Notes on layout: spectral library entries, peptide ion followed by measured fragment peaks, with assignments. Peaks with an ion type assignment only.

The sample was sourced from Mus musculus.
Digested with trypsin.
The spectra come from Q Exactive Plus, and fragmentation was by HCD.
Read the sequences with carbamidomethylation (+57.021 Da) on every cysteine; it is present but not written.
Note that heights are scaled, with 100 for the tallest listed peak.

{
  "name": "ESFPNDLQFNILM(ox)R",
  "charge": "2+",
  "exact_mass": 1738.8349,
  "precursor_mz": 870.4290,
  "mz": [120.081, 175.119, 199.071, 435.235, 656.851, 662.368, 688.852, 745.436, 809.436, 873.495, 937.497, 986.574, 1165.600, 1215.649, 1279.642, 1312.702, 1376.703],
  "RelativeIntensity": [100, 69, 27, 20, 21, 20, 42, 27, 43, 37, 55, 18, 20, 24, 16, 43, 32],
  "ion": ["imm(F)", "y1", "b2-H2O", "y3", "y11-CH4SO(2+)", "y5", "y11(2+)", "y6-CH4SO", "y6", "y7-CH4SO", "y7", "y8-CH4SO", "y9", "y10-CH4SO", "y10", "y11-CH4SO", "y11"]
}
Posterior probability: 0.99